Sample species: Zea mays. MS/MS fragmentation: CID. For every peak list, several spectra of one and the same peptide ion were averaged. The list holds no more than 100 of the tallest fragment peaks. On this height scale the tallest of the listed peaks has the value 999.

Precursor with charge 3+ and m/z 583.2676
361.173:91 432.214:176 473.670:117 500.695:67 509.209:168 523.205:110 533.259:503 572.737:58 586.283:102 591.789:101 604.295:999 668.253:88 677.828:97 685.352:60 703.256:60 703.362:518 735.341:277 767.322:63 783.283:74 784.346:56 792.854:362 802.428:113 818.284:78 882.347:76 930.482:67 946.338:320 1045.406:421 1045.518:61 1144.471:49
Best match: YDDTAHDQVVATAADR
Match probability: 99%
Chemical formula: C72H110N22O29
Calculated mass: 1746.7809 Da
Matched intensity: 90%
Bond coverage: 12 of 15
Residues whose order the peaks leave open: T4-A5, A14-R16
Interpreted peaks:
ion	m/z
y3+	361.173
y4+	432.214
b8++	473.670
b9++	523.205
y5+	533.259
b10++	572.737
y6-H2O+	586.283
y11++	591.789
y6+	604.295
y13++	677.828
y7-H2O+	685.352
b6+	703.256
y7+	703.362
y14++	735.341
y15-NH3++	784.346
y15++	792.854
y8+	802.428
b7+	818.284
y9+	930.482
b8+	946.338
b9+	1045.406
y10+	1045.518
b10+	1144.471